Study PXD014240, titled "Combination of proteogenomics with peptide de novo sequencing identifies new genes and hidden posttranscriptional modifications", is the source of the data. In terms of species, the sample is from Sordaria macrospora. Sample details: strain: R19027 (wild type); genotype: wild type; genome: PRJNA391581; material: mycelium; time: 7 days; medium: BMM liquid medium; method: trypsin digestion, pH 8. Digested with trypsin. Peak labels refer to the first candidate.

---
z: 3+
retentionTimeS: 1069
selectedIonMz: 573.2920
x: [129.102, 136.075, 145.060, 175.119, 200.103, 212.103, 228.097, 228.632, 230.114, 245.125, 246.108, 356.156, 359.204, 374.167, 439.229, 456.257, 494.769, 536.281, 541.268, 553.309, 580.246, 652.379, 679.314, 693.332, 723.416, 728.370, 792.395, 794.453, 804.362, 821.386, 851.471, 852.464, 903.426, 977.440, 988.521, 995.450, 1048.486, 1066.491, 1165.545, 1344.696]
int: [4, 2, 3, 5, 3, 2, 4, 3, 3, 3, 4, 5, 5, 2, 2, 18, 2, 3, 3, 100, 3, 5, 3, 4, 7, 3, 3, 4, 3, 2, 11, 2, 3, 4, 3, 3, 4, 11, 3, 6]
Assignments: 175.12 y1+ +R | 359.20 y3+ +PS | 456.26 y4+ +P | 228.63 y4++ | 553.31 y5+ +P | 652.38 y6+ +V | 723.42 y7+ +A | 794.45 y8+ +A | 851.47 y9+ +G | 988.52 y10+ +H | 494.77 y10++ | 1344.70 y13+ +IDQ | 145.06 b2+ +SG | 246.11 b3+ +T | 374.17 b4+ +Q | 995.45 b10+ | 1066.49 b11+ +A | 1165.55 b12+ +V | 245.13 y2-NH3+ | 439.23 y4-NH3+ | 536.28 y5-NH3+ | 728.37 y14-NH3++ | 228.10 b3-H2O+ | 356.16 b4-H2O+ | 977.44 b10-H2O+ | 1048.49 b11-H2O+ | 200.10 internal-GAA | 212.10 internal-TQ-H2O | 230.11 internal-TQ
Candidates: {"SGTQIDQHGAAVPPPSR": 0.99}
PTMs: none
Monoisotopic mass: 1716.8543 Da
Mass error: -0.1 ppm
Explained intensity: 88%
Bond coverage: 12 of 16
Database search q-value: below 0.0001
Protein match: Exocyst complex component Sec3 PIP2-binding N-terminal domain-containing protein (SMACR_00690, A0A8S8ZXZ4)
Residues: 196-212
Observed mass: 1716.854 Da
Order not fixed by the main ion series: S1-G2, I5-Q7, P15-S16